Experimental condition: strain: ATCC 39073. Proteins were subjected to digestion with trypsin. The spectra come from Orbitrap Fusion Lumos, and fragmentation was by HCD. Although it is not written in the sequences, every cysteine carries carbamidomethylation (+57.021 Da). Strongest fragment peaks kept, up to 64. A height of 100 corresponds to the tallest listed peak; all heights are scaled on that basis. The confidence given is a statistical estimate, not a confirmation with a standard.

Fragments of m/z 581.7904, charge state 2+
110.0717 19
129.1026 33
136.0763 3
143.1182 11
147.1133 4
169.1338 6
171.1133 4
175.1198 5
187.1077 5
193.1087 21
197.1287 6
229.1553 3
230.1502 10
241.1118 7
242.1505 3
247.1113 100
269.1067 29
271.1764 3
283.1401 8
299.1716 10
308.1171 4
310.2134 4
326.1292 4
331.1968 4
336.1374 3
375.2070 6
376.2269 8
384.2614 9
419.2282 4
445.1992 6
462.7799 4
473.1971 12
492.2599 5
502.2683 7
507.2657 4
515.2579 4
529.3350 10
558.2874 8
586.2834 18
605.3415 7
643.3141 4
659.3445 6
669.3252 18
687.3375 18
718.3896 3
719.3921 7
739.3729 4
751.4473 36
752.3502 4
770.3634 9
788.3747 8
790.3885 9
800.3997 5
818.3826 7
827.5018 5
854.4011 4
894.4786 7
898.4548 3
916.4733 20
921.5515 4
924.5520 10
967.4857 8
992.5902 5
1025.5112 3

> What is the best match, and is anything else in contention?
HMGFLTTKPM
Confidence: very high
Also possible: none

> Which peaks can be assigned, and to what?
  110.0717 H immonium
  230.1502 internal-TK
  241.1118 a2
  247.1113 y2
  269.1067 b2
  308.1171 b3-H2O
  326.1292 b3
  331.1968 internal-TTK
  336.1374 internal-MGF
  375.2070 y3
  419.2282 y7(2+)
  445.1992 a4
  473.1971 b4
  507.2657 b9(2+)
  558.2874 a5
  586.2834 b5
  669.3252 b6-H2O
  687.3375 b6
  770.3634 b7-H2O
  788.3747 b7
  894.4786 y8
  898.4548 b8-H2O
  916.4733 b8
  1025.5112 y9

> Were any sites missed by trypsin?
No site was missed.